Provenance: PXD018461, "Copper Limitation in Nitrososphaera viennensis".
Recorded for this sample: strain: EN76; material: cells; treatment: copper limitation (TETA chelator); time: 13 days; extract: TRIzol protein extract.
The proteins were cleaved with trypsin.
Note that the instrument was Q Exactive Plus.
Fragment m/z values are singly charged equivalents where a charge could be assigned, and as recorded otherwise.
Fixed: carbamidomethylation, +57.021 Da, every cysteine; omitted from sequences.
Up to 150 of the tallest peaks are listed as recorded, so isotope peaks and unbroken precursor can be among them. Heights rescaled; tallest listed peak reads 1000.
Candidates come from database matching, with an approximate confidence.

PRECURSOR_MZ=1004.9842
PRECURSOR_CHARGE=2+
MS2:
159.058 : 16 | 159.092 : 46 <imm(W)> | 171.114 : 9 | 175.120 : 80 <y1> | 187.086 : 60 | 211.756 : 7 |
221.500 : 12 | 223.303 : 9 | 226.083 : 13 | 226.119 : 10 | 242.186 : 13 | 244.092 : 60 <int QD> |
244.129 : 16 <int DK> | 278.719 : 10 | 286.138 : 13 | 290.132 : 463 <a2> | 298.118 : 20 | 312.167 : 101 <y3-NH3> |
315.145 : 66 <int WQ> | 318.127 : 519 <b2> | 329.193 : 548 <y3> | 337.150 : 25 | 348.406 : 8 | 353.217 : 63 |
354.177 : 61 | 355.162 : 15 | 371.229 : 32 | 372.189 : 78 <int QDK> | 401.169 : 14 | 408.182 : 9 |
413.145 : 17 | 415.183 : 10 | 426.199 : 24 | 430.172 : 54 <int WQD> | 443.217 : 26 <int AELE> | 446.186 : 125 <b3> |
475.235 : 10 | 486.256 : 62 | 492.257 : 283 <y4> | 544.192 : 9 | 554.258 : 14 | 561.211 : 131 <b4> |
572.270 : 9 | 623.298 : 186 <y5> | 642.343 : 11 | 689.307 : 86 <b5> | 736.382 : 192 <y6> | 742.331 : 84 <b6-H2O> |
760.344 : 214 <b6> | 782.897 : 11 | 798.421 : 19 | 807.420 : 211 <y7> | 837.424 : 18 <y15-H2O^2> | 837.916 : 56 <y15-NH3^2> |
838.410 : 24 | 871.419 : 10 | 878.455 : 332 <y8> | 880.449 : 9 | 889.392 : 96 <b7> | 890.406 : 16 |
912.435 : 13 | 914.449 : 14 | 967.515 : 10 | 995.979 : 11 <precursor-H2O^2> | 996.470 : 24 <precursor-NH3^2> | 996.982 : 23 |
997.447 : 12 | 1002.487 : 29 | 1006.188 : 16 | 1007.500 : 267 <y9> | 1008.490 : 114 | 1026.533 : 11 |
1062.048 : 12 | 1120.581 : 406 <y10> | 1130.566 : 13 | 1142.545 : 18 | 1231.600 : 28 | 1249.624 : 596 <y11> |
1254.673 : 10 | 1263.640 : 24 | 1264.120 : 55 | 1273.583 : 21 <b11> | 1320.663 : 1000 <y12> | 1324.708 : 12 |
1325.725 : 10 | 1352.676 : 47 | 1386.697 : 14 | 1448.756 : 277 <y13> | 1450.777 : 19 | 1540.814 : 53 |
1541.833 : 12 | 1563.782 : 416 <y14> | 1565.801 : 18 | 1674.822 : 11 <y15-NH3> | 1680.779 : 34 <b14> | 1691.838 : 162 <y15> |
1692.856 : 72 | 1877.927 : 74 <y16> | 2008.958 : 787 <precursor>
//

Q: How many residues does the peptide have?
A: 17 residues long.

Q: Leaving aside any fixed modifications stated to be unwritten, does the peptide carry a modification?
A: None to report.

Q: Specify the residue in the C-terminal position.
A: Arginine, symbol R.

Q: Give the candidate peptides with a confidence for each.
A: MWQDKAELEAALMYPGR, high, 99%

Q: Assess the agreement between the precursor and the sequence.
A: The mass error is -0.4 ppm, as the calculated m/z is 1004.9846.

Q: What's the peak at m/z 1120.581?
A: The signal at m/z 1120.581 corresponds to y10, namely the last 10 residues (LEAALMYPGR), charge 1+.

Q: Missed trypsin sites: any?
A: 1, after K5.

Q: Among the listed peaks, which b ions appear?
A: b2, b3, b4, b5, b6, b7, b11 and b14.